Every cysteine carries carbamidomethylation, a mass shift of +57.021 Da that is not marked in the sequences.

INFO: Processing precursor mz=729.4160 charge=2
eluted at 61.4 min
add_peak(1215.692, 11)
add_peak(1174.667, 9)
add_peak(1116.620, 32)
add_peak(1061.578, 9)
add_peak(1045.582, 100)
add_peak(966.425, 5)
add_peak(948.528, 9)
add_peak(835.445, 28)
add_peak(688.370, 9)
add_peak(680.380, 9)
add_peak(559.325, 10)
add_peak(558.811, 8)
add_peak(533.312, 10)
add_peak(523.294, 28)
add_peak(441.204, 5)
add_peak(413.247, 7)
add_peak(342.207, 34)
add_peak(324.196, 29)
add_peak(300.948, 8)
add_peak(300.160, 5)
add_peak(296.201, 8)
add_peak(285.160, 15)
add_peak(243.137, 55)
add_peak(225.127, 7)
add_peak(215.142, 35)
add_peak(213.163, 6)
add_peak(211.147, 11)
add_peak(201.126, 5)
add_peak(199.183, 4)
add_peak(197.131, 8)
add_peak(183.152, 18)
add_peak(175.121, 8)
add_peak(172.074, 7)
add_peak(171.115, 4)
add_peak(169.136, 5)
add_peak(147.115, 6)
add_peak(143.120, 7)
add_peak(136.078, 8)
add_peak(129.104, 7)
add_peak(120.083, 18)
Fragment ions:
y9+	1045.582
b2+	243.137
a2+	215.142
b3+	342.207
y10+	1116.620
b3-H2O+	324.196
y9++	523.294
y7+	835.445
int PI-CO	183.152
imm(F)	120.083
int PI	211.147
y11+	1215.692
y5+	559.325
y8+	948.528
y6+	688.370
y1+	175.121
y10++	558.811
b2-H2O+	225.127
int VA-CO	143.120
b4+	413.247
int LV	213.163
int VA	171.115
Proposed sequence: ELVAPIFEEIAAR
ID confidence: confident
Mods: none
Theoretical neutral mass: 1456.7926 Da
Error: +17.0 ppm
Matched intensity: 78%
Bond coverage: 8 of 12
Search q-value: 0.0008
Organism: Brochothrix thermosphacta
Observed mass: 1456.817 Da
Specificity: one end was not made by the enzyme
Order not fixed by the main ion series: E1-L2, E9-A12

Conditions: Experimental condition: material: bacterial cells; medium: meat simulation medium; time: exponential growth phase. Protease for the digest: trypsin. Precursors were fragmented using HCD; instrument: Q Exactive HF-X.